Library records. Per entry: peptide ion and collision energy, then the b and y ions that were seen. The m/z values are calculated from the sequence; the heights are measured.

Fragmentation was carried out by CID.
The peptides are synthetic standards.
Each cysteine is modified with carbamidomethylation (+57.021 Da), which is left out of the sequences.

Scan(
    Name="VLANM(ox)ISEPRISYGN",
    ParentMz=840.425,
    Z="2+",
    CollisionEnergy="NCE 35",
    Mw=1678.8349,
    mz_values=np.array([284.197, 353.146, 398.240, 440.178, 468.233, 545.275, 553.262, 564.298, 568.291, 620.840, 658.359, 664.356, 698.830, 709.363, 734.348, 745.391, 745.887, 774.398, 790.891, 806.416, 874.434, 935.458, 971.487, 1022.490, 1127.588, 1135.574, 1240.672, 1282.610, 1327.704, 1396.653, 1467.690, 1490.767, 1547.789]),
    intensity_values=np.array([1, 3, 1, 3, 1, 4, 2, 1, 1, 1, 9, 3, 8, 3, 9, 8, 8, 14, 5, 100, 19, 20, 1, 57, 4, 18, 9, 4, 7, 3, 4, 1, 1]),
    annotation=["b3", "y3", "b4", "y4", "y8++", "b5", "y5", "b10++", "y10++", "b11++", "b6", "b12++", "y12++", "y6", "y13++", "b7", "b13++", "b14++", "y14++", "y7", "b8", "y8", "b9", "y9", "b10", "y10", "b11", "y11", "b12", "y12", "y13", "b13", "b14"]
)

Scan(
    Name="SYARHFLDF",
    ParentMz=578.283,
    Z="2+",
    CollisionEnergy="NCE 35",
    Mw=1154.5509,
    mz_values=np.array([166.086, 239.624, 251.103, 281.113, 308.154, 322.140, 381.688, 394.197, 438.230, 453.235, 478.241, 495.743, 534.767, 541.266, 615.300, 678.325, 762.368, 834.426, 875.452, 905.463, 990.479, 1068.526]),
    intensity_values=np.array([2, 1, 2, 6, 1, 1, 13, 2, 20, 4, 5, 100, 3, 2, 9, 3, 11, 2, 12, 4, 6, 1]),
    annotation=["y1", "b4++", "b2", "y2", "b5++", "b3", "b6++", "y3", "b7++", "y7++", "b4", "b8++", "y8++", "y4", "b5", "y5", "b6", "y6", "b7", "y7", "b8", "y8"]
)

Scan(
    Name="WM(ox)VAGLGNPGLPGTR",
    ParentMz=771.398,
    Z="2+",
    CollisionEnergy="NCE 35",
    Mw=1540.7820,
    mz_values=np.array([276.167, 333.188, 334.122, 349.203, 406.225, 430.241, 433.190, 491.277, 504.228, 543.325, 555.307, 561.249, 604.841, 674.333, 678.359, 697.399, 731.354, 811.442, 845.397, 868.464, 942.450, 981.548, 999.472, 1038.569, 1109.606, 1112.556, 1208.675, 1209.609, 1266.630, 1355.710, 1367.678]),
    intensity_values=np.array([1, 3, 11, 1, 1, 100, 10, 1, 9, 6, 2, 3, 4, 23, 4, 69, 14, 13, 27, 45, 3, 9, 5, 38, 19, 69, 21, 13, 2, 1, 4]),
    annotation=["y2", "y3", "b2", "y7++", "y8++", "y4", "b3", "y10++", "b4", "y5", "y12++", "b5", "y13++", "b6", "y14++", "y7", "b7", "y8", "b8", "y9", "b9", "y10", "b10", "y11", "y12", "b11", "y13", "b12", "b13", "y14", "b14"]
)

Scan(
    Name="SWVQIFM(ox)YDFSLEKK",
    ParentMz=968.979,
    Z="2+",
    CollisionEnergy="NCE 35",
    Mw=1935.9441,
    mz_values=np.array([274.119, 373.187, 404.250, 501.246, 515.266, 517.334, 604.366, 614.330, 662.318, 751.435, 761.398, 782.889, 832.424, 866.462, 908.433, 925.463, 1029.525, 1071.497, 1176.561, 1186.524, 1323.629, 1333.592, 1420.624, 1436.713, 1533.708, 1564.772, 1662.751, 1663.840, 1790.846, 1849.919]),
    intensity_values=np.array([3, 14, 5, 9, 11, 14, 27, 13, 7, 81, 9, 41, 57, 28, 17, 93, 37, 12, 26, 24, 100, 7, 10, 39, 5, 21, 14, 5, 9, 1]),
    annotation=["b2", "b3", "y3", "b4", "y8++", "y4", "y5", "b5", "y10++", "y6", "b6", "y12++", "y13++", "y7", "b7", "y14++", "y8", "b8", "y9", "b9", "y10", "b10", "b11", "y11", "b12", "y12", "b13", "y13", "b14", "y14"]
)

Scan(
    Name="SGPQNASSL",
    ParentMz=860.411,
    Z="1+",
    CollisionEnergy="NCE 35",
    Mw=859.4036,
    mz_values=np.array([306.166, 370.172, 377.203, 484.215, 491.246, 555.252, 619.305, 642.284, 716.357, 729.316, 773.379]),
    intensity_values=np.array([1, 11, 2, 25, 26, 55, 5, 25, 100, 59, 1]),
    annotation=["y3", "b4", "y4", "b5", "y5", "b6", "y6", "b7", "y7", "b8", "y8"]
)

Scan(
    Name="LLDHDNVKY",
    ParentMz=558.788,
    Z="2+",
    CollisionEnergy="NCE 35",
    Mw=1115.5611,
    mz_values=np.array([182.081, 227.175, 240.134, 262.147, 310.176, 319.661, 342.202, 388.190, 404.203, 409.245, 445.704, 468.251, 479.261, 502.246, 523.287, 594.288, 638.314, 708.331, 775.373, 807.400, 890.400, 935.495, 1003.484]),
    intensity_values=np.array([16, 7, 1, 1, 13, 1, 6, 6, 2, 3, 27, 69, 4, 14, 12, 9, 6, 6, 10, 100, 21, 27, 1]),
    annotation=["y1", "b2", "b4++", "y4++", "y2", "y5++", "b3", "y6++", "b7++", "y3", "y7++", "b8++", "b4", "y8++", "y4", "b5", "y5", "b6", "y6", "b7", "y7", "b8", "y8"]
)

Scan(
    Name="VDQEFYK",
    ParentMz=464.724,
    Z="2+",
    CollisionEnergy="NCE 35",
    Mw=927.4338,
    mz_values=np.array([147.113, 215.103, 310.176, 343.161, 357.676, 415.190, 457.245, 472.204, 586.287, 619.272, 714.346, 782.336, 829.373]),
    intensity_values=np.array([5, 31, 24, 8, 14, 5, 20, 3, 29, 10, 100, 8, 50]),
    annotation=["y1", "b2", "y2", "b3", "y5++", "y6++", "y3", "b4", "y4", "b5", "y5", "b6", "y6"]
)